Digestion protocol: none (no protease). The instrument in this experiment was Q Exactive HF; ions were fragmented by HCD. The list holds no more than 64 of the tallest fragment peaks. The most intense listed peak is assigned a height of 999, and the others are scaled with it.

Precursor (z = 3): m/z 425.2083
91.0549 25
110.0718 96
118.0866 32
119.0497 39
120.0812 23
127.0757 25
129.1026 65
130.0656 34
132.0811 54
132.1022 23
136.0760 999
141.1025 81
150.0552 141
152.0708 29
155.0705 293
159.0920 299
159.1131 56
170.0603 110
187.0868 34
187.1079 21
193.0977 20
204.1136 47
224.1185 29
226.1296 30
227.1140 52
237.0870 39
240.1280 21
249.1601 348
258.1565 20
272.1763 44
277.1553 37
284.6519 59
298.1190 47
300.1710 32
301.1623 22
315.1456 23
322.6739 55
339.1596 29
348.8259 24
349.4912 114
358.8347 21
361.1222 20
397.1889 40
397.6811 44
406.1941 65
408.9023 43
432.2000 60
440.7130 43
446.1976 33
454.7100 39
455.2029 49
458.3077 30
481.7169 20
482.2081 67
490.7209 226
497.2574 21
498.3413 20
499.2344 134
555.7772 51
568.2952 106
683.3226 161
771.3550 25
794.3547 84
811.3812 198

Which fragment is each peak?
- y2, 227.1140
- y5, 568.2952
- y5²⁺, 284.6519
- y6, 683.3226
- y7, 811.3812
- y7²⁺, 406.1941
- y8²⁺, 499.2344
- y9²⁺, 555.7772
- b2, 277.1553
- y7-NH3, 794.3547
- y7-H2O²⁺, 397.1889
- y7-NH3²⁺, 397.6811
- y8-NH3²⁺, 490.7209
- a2, 249.1601
- internal-LW-CO, 272.1763
- internal-LW, 300.1710
- internal-WQ, 315.1456
- immonium H, 110.0718
- immonium Y, 136.0760
- immonium W, 159.0920

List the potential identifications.
* YLWQDNRAHA: high, 99%

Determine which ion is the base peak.
m/z 136.0760 is identified as immonium Y, representing the immonium ion of tyrosine.

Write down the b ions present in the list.
b2.

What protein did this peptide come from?
Polypeptide N-acetylgalactosaminyltransferase 16 (GALNT16, Q8N428), residues 23 to 32.

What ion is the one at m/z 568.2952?
Ion: y5. m/z: 568.2952. Corresponds to the last 5 residues (NRAHA), charge 1+.